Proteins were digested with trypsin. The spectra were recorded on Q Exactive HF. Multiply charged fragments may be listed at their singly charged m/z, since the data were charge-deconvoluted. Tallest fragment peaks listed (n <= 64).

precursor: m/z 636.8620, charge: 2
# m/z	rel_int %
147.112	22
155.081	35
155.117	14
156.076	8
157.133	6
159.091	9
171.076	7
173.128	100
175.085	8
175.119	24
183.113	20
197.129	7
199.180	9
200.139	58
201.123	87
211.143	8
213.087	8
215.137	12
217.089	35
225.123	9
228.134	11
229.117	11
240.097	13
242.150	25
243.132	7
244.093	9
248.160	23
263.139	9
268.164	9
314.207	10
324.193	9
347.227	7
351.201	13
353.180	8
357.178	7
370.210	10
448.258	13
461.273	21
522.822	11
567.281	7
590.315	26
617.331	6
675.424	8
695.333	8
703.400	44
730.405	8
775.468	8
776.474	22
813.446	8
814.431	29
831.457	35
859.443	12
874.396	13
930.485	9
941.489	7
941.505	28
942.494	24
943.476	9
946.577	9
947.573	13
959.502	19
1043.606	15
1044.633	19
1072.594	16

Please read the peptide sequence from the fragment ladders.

Given a precursor m/z of 636.8620 and a charge of 2+, the neutral mass equals 1271.709 Da.

y ladder (C-terminus first), start = water + proton (19.018):
y1 147.112: +128.094 = K
y2 248.160: +101.048 = T
y3 347.227: +99.067 = V
y4 461.273: +114.046 = N
y5 590.315: +129.042 = E
y6 703.400: +113.085 = L/I
y7 831.457: +128.057 = Q
y8 959.502: +128.045 = Q
y9 1072.594: +113.092 = L/I
What is left from the last y ion to MH+: 200.12 = a gap, perhaps L/I + S, or T + V

b series, read from the N-terminus, beginning at a proton (1.007):
b2 201.123: +200.116 = a gap, perhaps L/I + S, or T + V
b3 314.207: +113.084 = L/I

Reading, N- to C-terminus: (200.116 Da)LQQLENVTK (unresolved stretches are given as masses). Any L could be I.

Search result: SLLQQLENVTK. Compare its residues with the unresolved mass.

200.116 = SL (calculated 200.116)
The peptide's calculated mass is 1271.709 Da.

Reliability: 99%
Fragment matches: y_1 (147.112), a_2 (173.128), b_2-H2O (183.113), b_2 (201.123), int LE-CO (215.137), int LE-H2O (225.123), int LQ (242.150), int LE (243.132), int EN (244.093), y_2 (248.160), b_3 (314.207), y_3 (347.227), int LEN (357.178), int LQQ (370.210), y_4 (461.273), y_5 (590.315), y_6 (703.400), y_7-H2O (813.446), y_7-NH3 (814.431), y_7 (831.457), y_8-H2O (941.505), y_8-NH3 (942.494), y_8 (959.502), y_9 (1072.594)